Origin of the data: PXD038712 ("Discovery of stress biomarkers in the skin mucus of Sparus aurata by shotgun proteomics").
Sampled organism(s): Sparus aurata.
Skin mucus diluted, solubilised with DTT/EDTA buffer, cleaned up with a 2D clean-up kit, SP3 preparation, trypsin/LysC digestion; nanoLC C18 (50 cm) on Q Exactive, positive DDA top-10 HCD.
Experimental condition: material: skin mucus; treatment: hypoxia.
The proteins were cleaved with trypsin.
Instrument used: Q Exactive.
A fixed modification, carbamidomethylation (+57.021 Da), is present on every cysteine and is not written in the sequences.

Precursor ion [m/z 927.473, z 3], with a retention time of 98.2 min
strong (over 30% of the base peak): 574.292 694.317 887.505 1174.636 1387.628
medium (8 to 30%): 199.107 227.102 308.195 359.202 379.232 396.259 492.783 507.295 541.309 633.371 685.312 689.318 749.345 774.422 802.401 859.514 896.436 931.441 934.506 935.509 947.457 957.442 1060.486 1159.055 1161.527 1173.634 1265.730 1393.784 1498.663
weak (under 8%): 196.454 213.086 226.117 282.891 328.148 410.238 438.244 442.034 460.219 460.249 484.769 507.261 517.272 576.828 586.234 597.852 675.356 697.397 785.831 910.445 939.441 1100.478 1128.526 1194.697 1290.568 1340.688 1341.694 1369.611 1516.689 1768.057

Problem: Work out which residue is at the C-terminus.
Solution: The residue is arginine (R).

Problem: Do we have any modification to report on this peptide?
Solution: No, there is none to report.

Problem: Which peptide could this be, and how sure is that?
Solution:
1. LQQHPAVIPPLAQPETEELDGGTPSR | 0.90

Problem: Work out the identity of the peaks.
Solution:
* 199.11 = int(TP)
* 226.12 = int(QP)
* 227.10 = int(PE)
* 308.20 = int(IPP)
* 328.15 = int(PET)
* 359.20 = y3
* 379.23 = int(PPLA)
* 410.24 = int(PLAQ)
* 460.25 = y4
* 492.78 = b9²⁺
* 507.26 = b4
* 517.27 = y5
* 541.31 = b10²⁺
* 574.29 = y6
* 586.23 = int(PETEE)
* 597.85 = b11²⁺
* 633.37 = b12²⁺
* 675.36 = b6
* 685.31 = y13-H2O²⁺
* 689.32 = y7
* 694.32 = y13²⁺
* 697.40 = b13²⁺
* 749.35 = y14-H2O²⁺
* 774.42 = b7
* 802.40 = y8
* 859.51 = a8
* 887.51 = b8
* 931.44 = y9
* 947.46 = y18²⁺
* 1060.49 = y10
* 1161.53 = y11
* 1194.70 = b11
* 1265.73 = b12
* 1290.57 = y12
* 1369.61 = y13-H2O
* 1387.63 = y13
* 1393.78 = b13
* 1498.66 = y14-NH3

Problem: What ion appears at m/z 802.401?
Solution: At m/z 802.401 the ion is y8, which denotes the last 8 residues (LDGGTPSR), charge 1+.